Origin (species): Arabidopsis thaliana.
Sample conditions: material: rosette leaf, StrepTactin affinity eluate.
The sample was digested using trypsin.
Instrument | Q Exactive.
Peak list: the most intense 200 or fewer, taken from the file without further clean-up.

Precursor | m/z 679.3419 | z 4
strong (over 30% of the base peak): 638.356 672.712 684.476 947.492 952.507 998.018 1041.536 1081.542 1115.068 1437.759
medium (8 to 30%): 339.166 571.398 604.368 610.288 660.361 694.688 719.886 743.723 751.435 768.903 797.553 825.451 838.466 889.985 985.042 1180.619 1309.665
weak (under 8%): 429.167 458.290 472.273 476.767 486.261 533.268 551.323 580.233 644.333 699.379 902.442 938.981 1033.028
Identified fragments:
y4 551.323
y5 638.356
y6 751.435
y7 838.466
y8 952.507
y8++ 476.767
y9 1081.542
y10 1180.619
y11 1309.665
y12 1437.759
y13++ 768.903
y14++ 825.451
y15++ 889.985
y16++ 947.492
y17++ 998.018
y18++ 1041.536
y18+++ 694.688
y19++ 1115.068
y19+++ 743.723
y16-NH3++ 938.981
y18-NH3++ 1033.028
b3-H2O 339.166
Suggested sequence: ENLEFSTDELVKEVENSISEFKK
How sure: firm, 99%
Mods: none; Mass error: +1.9 ppm; Backbone bonds with an ion: 16 of 22; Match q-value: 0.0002; Residues whose order the peaks leave open: E1-E4, E20-K23